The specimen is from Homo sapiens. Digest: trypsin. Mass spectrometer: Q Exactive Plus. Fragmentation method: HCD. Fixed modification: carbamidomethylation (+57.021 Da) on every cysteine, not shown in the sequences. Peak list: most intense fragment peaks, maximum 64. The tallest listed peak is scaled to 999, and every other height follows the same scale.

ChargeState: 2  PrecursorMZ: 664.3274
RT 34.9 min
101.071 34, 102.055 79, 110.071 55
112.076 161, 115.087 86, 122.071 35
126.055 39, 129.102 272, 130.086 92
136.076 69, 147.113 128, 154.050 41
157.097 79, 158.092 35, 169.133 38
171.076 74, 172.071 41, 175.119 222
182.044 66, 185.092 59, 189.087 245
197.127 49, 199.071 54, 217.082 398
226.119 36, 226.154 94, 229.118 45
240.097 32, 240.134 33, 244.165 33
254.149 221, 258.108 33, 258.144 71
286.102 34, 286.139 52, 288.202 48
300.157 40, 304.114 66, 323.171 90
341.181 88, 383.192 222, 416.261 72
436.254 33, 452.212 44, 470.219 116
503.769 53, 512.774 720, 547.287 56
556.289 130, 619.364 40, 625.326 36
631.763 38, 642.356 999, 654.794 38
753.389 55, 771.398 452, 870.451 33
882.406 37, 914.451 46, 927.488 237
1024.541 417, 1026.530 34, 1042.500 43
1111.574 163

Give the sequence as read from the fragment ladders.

With m/z 664.3274 and charge 2+, the precursor has a neutral mass of 1326.640 Da.

y series | from C-terminus | start H2O + H+ (19.018):
y1 175.119: +156.101 = R
y2 288.202: +113.083 = L/I
y3 416.261: +128.059 = Q
y5 642.356: +226.095 = possibly E + P
y6 771.398: +129.042 = E
y(n) 927.488: +156.090 = possibly R, or G + V
y(n) 1024.541: +97.053 = P
y(n) 1111.574: +87.033 = S
Whole peptide (MH+) minus the last y ion: 216.07 = possibly D + T, or E + S

Stepping through the b ions from the N-terminus, beginning from a proton (1.007):
b2 217.082: +216.075 = possibly D + T, or E + S
b3 304.114: +87.032 = S

So far the sequence reads {216.075}SP{156.090}E{226.095}QLR, with masses in place of the unread parts. L stands for leucine or isoleucine, which have the same mass.

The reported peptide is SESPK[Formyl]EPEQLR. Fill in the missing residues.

216.075 Da is SE, whose residues add up to 216.075.
156.090 Da is K[Formyl], whose residues add up to 156.090.
226.095 Da is PE, whose residues add up to 226.095.
Its calculated mass is 1326.642 Da, and the precursor gives 1326.640.

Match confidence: 90%
Assignments: 175.119 y1 +R; 288.202 y2 +L; 416.261 y3 +Q; 642.356 y5 +PE; 771.398 y6 +E; 927.488 y7 +K[Formyl]; 1024.541 y8 +P; 512.774 y8++; 1111.574 y9 +S; 556.289 y9++; 217.082 b2 +SE; 304.114 b3 +S; 158.092 y1-NH3; 625.326 y5-NH3; 753.389 y6-H2O; 503.769 y8-H2O++; 547.287 y9-H2O++; 199.071 b2-H2O; 286.102 b3-H2O; 189.087 a2; 157.097 internal SP-CO; 185.092 internal SP; 226.154 internal PK[Formyl]-CO; 240.097 internal EQ-H2O; 254.149 internal PK[Formyl]; 258.108 internal EQ; 258.144 internal K[Formyl]E-CO; 286.139 internal K[Formyl]E; 323.171 internal SPK[Formyl]-H2O; 341.181 internal SPK[Formyl]; 383.192 internal PK[Formyl]E; 101.071 imm Q; 102.055 imm E